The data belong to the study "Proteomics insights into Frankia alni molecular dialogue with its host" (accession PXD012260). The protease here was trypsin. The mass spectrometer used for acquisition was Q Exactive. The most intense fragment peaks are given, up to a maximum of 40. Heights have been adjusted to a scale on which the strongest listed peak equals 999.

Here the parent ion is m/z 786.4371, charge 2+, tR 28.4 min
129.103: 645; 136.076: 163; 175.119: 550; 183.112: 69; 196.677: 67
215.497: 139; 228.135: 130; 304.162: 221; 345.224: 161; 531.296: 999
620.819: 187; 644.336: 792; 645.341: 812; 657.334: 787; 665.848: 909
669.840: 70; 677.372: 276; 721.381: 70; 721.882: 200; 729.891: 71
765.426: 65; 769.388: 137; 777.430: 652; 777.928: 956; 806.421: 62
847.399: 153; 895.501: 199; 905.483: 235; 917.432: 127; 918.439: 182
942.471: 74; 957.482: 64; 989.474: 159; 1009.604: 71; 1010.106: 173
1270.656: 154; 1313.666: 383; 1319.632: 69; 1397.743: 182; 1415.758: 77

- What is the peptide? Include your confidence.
  LKPGDRVEFGVAAGR (0.99)

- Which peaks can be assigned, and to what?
  175.12 is y1; 677.37 is y7; 806.42 is y8; 905.48 is y9; 531.30 is y10++; 665.85 is y13++; 729.89 is y14++; 895.50 is b8; 1397.74 is b14; 1313.67 is y13-NH3; 657.33 is y13-NH3++; 721.38 is y14-NH3++; 777.43 is precursor-H2O++; 777.93 is precursor-NH3++; 228.14 is internal GVA